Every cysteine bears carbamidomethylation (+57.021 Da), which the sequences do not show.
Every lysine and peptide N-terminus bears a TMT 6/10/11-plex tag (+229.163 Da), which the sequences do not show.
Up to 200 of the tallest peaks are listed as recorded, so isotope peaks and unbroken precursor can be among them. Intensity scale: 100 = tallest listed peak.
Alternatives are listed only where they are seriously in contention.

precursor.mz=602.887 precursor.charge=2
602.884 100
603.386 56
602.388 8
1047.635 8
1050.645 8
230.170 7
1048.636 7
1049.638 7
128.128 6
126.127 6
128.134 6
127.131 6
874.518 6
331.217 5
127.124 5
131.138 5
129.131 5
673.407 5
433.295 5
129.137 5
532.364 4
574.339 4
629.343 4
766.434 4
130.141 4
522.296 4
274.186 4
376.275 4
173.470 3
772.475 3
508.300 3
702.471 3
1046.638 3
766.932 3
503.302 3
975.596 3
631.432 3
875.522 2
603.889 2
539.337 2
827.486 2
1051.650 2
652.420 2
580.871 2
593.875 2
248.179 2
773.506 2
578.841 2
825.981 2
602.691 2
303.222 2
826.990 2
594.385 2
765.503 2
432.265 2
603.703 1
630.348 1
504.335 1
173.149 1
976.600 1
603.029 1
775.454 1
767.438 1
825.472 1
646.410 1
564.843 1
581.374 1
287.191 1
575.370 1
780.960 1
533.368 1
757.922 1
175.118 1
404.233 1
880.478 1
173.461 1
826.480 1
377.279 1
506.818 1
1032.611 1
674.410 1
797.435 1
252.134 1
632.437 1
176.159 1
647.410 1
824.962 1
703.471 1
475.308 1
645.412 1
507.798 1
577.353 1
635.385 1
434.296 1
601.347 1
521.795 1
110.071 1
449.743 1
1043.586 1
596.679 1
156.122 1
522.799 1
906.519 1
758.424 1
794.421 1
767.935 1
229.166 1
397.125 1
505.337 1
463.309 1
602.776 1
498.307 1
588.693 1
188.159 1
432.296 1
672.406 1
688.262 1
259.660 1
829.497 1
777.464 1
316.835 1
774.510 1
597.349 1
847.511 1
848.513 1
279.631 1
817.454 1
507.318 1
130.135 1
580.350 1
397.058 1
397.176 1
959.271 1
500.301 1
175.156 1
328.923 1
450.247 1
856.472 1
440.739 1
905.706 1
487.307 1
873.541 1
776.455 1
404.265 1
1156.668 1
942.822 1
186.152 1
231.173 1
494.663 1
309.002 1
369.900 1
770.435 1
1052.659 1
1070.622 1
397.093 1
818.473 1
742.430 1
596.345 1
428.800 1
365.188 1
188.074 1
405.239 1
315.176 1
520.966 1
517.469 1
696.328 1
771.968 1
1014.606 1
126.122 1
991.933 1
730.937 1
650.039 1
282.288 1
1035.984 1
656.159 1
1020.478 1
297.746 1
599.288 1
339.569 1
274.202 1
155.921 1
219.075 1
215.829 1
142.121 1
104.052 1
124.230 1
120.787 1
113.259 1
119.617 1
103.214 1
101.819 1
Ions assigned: 126.122 reporter | 126.127 reporter | 127.124 reporter | 127.131 reporter | 128.128 reporter | 128.134 reporter | 129.131 reporter | 129.137 reporter | 130.135 reporter | 130.141 reporter | 131.138 reporter | 230.170 tag ion | 231.173 tag ion M+1 | 303.222 a1+ | 331.217 b1+ | 376.275 y1+ | 377.279 y1+ M+1 | 432.265 b2+ | 433.295 y2+ | 434.296 y2+ M+1 | 475.308 a3+ | 503.302 b3+ | 532.364 y3+ | 533.368 y3+ M+1 | 574.339 b4+ | 593.875 precursor-H2O++ | 602.884 precursor++ | 603.386 precursor++ M+1 | 603.889 precursor++ M+2 | 631.432 y4+ | 632.437 y4+ M+1 | 645.412 a5+ | 673.407 b5+ | 674.410 b5+ M+1 | 702.471 y5+ | 703.471 y5+ M+1 | 772.475 b6+ | 773.506 y6+ | 774.510 y6+ M+1 | 829.497 b7+
Interpretation: TTAAVVGK
P(correct): 99%
Next best: none close
Intensity explained: 62% | Bonds covered: 7 of 7 | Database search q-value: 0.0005 | Source protein: Mitochondrial import inner membrane translocase subunit TIM44 (CTHT_0056450, G0SC98) | Protein positions: 203-210 | Precursor neutral mass: 1203.759 Da | Order not fixed by the main ion series: none

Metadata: Sample species: Thermochaetoides thermophila. The protease used was trypsin. Fragmentation by HCD; spectra measured on Q Exactive Plus.